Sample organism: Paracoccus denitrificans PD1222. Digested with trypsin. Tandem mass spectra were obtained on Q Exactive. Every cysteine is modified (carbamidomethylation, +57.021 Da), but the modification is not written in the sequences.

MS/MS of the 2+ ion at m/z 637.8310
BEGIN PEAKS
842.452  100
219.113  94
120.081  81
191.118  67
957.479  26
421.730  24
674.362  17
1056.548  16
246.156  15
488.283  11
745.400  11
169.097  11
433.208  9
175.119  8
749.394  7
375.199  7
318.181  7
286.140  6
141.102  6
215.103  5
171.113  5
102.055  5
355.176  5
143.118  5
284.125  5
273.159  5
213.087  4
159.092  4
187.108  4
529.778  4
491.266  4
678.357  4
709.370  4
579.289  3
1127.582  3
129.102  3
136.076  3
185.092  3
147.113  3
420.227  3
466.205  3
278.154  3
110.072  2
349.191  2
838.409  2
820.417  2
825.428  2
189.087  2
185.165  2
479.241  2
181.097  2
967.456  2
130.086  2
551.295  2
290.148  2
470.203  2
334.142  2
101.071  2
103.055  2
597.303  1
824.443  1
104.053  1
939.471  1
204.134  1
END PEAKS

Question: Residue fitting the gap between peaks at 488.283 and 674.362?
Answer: Delta = 186.079; match: tryptophan (W) (residue mass 186.079).

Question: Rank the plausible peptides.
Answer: FAVDPAWIEAR [high, 99%]

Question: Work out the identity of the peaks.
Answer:
mz,ion
102.055,imm E
120.081,imm F
141.102,int. PA-CO
143.118,int. AV-CO
159.092,imm W
169.097,int. PA
171.113,int. AV
175.119,y1
185.092,int. DP-CO
187.108,int. VD-CO
191.118,a2
213.087,int. DP
215.103,int. VD
219.113,b2
246.156,y2
284.125,int. DPA
286.140,int. AVD
318.181,b3
355.176,int. PAW
375.199,y3
421.730,y7 2+
433.208,b4
470.203,int. DPAW
479.241,y8 2+
488.283,y4
597.303,int. PAWIE
674.362,y5
745.400,y6
824.443,y7-H2O
825.428,y7-NH3
842.452,y7
939.471,y8-H2O
957.479,y8
1056.548,y9
1127.582,y10